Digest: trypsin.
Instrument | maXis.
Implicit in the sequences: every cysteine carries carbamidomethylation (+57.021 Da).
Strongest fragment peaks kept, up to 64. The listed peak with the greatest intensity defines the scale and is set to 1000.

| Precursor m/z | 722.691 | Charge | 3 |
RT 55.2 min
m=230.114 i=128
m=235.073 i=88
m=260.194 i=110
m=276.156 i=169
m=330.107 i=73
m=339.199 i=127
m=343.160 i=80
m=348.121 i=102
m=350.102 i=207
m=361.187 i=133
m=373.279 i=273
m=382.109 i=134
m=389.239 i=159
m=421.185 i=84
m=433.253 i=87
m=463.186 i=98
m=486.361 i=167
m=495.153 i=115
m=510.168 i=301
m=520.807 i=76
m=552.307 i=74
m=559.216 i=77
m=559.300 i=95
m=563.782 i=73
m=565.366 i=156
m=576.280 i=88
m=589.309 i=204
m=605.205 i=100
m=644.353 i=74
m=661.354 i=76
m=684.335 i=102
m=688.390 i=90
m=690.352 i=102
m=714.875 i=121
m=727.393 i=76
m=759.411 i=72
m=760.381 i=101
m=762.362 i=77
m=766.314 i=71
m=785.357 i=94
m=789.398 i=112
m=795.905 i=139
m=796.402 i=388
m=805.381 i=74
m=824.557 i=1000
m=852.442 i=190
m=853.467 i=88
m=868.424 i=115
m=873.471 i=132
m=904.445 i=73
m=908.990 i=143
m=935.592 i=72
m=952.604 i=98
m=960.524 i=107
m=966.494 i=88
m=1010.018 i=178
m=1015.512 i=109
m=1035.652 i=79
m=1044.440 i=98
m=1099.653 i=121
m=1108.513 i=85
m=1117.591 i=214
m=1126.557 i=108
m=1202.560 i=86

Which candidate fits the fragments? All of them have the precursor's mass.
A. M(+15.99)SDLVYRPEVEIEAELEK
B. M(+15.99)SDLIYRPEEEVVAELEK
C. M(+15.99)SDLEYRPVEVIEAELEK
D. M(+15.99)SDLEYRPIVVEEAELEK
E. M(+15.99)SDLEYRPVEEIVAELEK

Selected: B, M(+15.99)SDLIYRPEEEVVAELEK. Matched b and y fragment ions: 10 for A, 13 for B, 10 for C, 10 for D and 11 for E.

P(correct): 99%
Fragment ions: 350.10 -> b3 | 589.31 -> y5 | 852.44 -> y14^2 | 1010.02 -> y17^2 | 276.16 -> y2 | 389.24 -> y3 | 908.99 -> y15^2 | 795.91 -> y13^2 | 463.19 -> b4 | 688.39 -> y6 | 576.28 -> b5 | 235.07 -> b2 | 966.49 -> y16^2 | 433.25 -> internal IYR